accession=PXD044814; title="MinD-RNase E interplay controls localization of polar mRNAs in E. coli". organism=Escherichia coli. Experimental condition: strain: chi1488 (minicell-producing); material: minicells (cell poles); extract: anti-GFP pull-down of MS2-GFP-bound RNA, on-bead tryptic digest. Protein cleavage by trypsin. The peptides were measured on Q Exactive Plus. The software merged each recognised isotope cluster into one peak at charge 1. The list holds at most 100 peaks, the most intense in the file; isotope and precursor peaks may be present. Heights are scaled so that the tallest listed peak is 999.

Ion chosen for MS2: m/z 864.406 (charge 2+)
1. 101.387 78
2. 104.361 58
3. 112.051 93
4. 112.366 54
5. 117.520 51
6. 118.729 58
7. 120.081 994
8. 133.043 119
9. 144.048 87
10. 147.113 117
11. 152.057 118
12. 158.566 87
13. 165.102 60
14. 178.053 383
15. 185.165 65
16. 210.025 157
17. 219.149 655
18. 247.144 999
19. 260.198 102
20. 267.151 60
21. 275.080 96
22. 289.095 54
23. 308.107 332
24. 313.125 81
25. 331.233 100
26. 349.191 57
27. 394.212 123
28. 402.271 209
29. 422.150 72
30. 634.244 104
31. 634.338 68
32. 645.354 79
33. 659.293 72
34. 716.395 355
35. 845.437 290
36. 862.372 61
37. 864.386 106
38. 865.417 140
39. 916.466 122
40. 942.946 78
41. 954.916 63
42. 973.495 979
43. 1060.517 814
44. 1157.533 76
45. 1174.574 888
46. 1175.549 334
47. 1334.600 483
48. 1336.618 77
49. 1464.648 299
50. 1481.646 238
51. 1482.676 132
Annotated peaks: 120.081 immonium F, 133.043 immonium C(cam), 147.113 y_1, 219.149 a_2, 247.144 b_2, 260.198 y_2, 275.080 C[Carbamidomethyl]N internal, 308.107 FC[Carbamidomethyl] internal, 331.233 y_3, 394.212 b_3, 402.271 y_4, 422.150 FC[Carbamidomethyl]N internal, 645.354 y_6, 659.293 y_13-NH3 2+, 716.395 y_7, 845.437 y_8, 916.466 y_9, 973.495 y_10, 1060.517 y_11, 1157.533 y_12-NH3, 1174.574 y_12, 1334.600 y_13, 1464.648 y_14-NH3
Matches:
  VFFC[Carbamidomethyl]NSGAEANEAALK: 0.99
Mods: carbamidomethylation on C4 | Chemical formula: C75H114N20O25S | Calculated monoisotopic mass: 1726.7985 Da | Matched intensity: 74% | Bonds covered: 13 of 15 | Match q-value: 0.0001 | From protein: Succinylornithine transaminase (astC, Q8X598)